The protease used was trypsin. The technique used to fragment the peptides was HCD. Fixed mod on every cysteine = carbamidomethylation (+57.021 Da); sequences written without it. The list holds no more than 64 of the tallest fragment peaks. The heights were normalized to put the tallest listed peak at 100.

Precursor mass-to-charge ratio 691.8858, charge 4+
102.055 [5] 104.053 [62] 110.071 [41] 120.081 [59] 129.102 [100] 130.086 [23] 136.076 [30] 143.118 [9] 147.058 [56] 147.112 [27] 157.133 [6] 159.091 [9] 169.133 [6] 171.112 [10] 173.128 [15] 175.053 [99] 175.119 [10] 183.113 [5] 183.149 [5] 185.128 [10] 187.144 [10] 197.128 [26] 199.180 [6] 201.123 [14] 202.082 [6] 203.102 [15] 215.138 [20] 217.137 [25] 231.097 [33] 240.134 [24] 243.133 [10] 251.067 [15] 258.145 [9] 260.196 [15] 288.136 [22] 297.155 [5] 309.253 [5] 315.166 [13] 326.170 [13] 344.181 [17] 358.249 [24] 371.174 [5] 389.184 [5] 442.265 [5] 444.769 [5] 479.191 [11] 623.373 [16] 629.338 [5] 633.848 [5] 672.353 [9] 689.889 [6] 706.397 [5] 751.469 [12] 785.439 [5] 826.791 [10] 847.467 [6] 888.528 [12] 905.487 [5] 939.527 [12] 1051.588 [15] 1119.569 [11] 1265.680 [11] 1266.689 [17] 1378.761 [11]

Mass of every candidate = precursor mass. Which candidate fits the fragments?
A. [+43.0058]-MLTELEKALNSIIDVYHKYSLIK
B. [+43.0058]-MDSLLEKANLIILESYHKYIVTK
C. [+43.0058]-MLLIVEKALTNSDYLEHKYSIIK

The peptide is [+43.0058]-MLTELEKALNSIIDVYHKYSLIK (A). Per candidate, the matched b and y ions number 14 for A, 7 for B and 9 for C.

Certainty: confident
Interpreted peaks: {"immonium E": 102.055, "immonium M": 104.053, "immonium H": 110.071, "y1-H2O": 129.102, "y1-NH3": 130.086, "immonium Y": 136.076, "a1": 147.058, "y1": 147.112, "internal AL-CO": 157.133, "internal SI-CO": 173.128, "b1": 175.053, "internal SI-H2O": 183.113, "internal AL": 185.128, "y3^2": 187.144, "internal LT-H2O": 197.128, "internal SI": 201.123, "internal NS": 202.082, "internal TE-CO": 203.102, "internal LT": 215.138, "internal TE": 231.097, "internal EK-H2O": 240.134, "internal EL": 243.133, "internal EK": 258.145, "y2": 260.196, "b2": 288.136, "internal LNS-H2O": 297.155, "internal LNS": 315.166, "internal LTE-H2O": 326.170, "internal LTE": 344.181, "b3-H2O": 371.174, "b3": 389.184, "internal LEKA": 442.265, "y7^2": 444.769, "y5": 623.373, "y11^2": 689.889, "y6": 751.469, "y7": 888.528, "y8": 1051.588, "y10": 1265.680, "y10 13C": 1266.689, "y11": 1378.761}